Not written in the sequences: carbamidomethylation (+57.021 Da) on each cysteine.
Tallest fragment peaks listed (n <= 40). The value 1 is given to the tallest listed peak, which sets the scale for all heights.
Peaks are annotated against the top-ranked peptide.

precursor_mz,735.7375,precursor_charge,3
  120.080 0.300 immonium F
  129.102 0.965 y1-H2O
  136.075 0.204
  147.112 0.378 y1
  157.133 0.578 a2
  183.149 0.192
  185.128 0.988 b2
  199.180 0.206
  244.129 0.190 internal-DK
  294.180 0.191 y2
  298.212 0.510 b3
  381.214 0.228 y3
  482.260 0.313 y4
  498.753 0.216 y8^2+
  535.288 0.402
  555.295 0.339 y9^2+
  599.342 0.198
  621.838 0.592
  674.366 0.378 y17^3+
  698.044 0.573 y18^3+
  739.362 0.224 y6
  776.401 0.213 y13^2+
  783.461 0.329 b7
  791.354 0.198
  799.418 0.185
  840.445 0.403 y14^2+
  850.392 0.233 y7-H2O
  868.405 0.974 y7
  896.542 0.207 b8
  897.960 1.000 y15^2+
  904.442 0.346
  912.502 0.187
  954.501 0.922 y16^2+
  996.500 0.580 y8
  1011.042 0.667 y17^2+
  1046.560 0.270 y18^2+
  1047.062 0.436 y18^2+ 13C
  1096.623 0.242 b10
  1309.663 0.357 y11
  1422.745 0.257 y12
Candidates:
- IALLDKEIAELKEQETSFK | confident, 99%
Modifications: none | Formula: C99H165N23O33 | Monoisotopic mass: 2204.1940 Da | Error: -1.5 ppm | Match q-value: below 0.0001 | Protein: Chaperone protein ClpB (clpB, A0A2G9IGD8) | Species: Prevotella intermedia | Neutral mass: 2204.191 Da

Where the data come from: The sample was sourced from Prevotella intermedia ATCC 25611 = DSM 20706. Sample conditions: strain: ATCC 25611. Protein cleavage by trypsin. Instrument = Orbitrap Fusion Lumos.